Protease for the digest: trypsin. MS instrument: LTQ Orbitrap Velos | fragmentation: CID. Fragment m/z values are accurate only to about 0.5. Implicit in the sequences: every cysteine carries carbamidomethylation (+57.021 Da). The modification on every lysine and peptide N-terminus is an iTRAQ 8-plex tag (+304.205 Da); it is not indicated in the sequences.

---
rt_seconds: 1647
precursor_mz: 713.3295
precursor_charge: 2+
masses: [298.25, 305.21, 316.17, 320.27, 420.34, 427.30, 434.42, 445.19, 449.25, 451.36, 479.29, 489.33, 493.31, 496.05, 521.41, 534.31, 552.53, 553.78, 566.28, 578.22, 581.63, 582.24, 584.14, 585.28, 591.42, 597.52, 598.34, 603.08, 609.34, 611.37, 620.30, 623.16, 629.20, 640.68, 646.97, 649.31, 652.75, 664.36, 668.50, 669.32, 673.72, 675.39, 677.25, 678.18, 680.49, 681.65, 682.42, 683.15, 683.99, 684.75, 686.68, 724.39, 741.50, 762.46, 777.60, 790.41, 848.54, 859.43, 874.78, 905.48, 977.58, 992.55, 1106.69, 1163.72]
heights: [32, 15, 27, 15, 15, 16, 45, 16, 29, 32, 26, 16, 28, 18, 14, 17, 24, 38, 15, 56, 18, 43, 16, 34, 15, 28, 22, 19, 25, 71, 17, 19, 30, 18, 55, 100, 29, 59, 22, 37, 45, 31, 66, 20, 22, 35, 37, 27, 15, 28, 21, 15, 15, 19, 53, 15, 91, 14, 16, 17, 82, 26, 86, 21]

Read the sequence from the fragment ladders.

The precursor, m/z 713.3295 with charge state 2+, has neutral mass 1424.644 Da.

Start at 19.018 (water plus a proton) and follow the y series from the C-terminus:
y? 320.27: +301.25 = maybe D + W; order not shown
y? 449.25: +128.98 = E
y? 578.22: +128.97 = E
y? 649.31: +71.09 = A
y? 762.46: +113.15 = L/I
y? 992.55: +230.09 = maybe D + D, or E + T, or M + V; order not shown
Delta (MH+ - last y): 433.10 = E with the terminal +304.21

b ladder, starting at 1.007 for a proton, read from the N-terminus:
b1 434.42: +433.41 = E with the terminal +304.21
b3 664.36: +229.94 = maybe D + D, or E + T, or M + V; order not shown
b4 777.60: +113.24 = L/I
b5 848.54: +70.94 = A
b6 977.58: +129.04 = E
b7 1106.69: +129.11 = E
b8 1163.72: +57.03 = G
Gap from the last b ion to MH+ - H2O: 243.92 = maybe D + E, or F + P, or L/I + M, or M(+15.99) + P; order not shown

These singly charged ions give only part of the sequence: E{229.94}LAEEG{243.92}. Leu and Ile weigh the same, so both are written L.

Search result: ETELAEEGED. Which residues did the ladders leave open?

229.94 Da is TE, whose residues add up to 230.090.
243.92 Da is ED, whose residues add up to 244.070.
Whole peptide: calculated 1424.646 Da, measured 1424.644.

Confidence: 99%
Peak labels: y3 320.27 | b1 434.42 | y4 449.25 | y5 578.22 | y6 649.31 | b3 664.36 | y7 762.46 | b4 777.60 | b5 848.54 | b6 977.58 | y9 992.55 | b7 1106.69 | b8 1163.72